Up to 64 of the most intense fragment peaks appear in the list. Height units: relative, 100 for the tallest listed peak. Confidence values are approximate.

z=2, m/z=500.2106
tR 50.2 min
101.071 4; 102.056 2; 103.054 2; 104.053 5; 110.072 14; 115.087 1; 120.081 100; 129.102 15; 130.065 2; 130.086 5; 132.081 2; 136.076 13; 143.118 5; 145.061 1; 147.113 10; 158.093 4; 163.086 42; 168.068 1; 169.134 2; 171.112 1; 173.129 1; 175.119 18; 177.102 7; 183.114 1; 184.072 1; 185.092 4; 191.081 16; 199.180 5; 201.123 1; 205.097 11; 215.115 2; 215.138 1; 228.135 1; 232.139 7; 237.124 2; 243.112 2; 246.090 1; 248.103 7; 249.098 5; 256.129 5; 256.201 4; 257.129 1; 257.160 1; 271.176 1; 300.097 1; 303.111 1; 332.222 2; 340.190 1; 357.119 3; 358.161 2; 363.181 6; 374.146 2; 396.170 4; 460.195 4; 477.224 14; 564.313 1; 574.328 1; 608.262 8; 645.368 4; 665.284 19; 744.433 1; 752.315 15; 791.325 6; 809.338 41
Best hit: [Carbamyl]-FGSGMNMGR 0.99
PTMs: carbamylation on the N-terminus; Elemental formula: C39H62N14O13S2; Theoretical neutral mass: 998.4062 Da; Mass error: +0.4 ppm; Explained intensity: 69%; Source protein: Heterogeneous nuclear ribonucleoprotein M (HNRNPM, P52272); Organism: Homo sapiens; Measured neutral mass: 998.407 Da; Order taken from the database: none
Explained peaks:
- 104.053: immonium M
- 120.081: immonium F
- 145.061: int. GS
- 158.093: y_1-NH3
- 163.086: a_1
- 175.119: y_1
- 191.081: b_1
- 215.115: y_2-NH3
- 232.139: y_2
- 246.090: int. MN
- 248.103: b_2
- 303.111: int. GMN
- 363.181: y_3
- 374.146: b_4-H2O
- 396.170: y_8-H2O++
- 460.195: y_4-NH3
- 477.224: y_4
- 608.262: y_5
- 665.284: y_6
- 752.315: y_7
- 791.325: y_8-H2O
- 809.338: y_8

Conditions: Biological source: Homo sapiens. The sample was digested using trypsin. Fragmentation was done with HCD.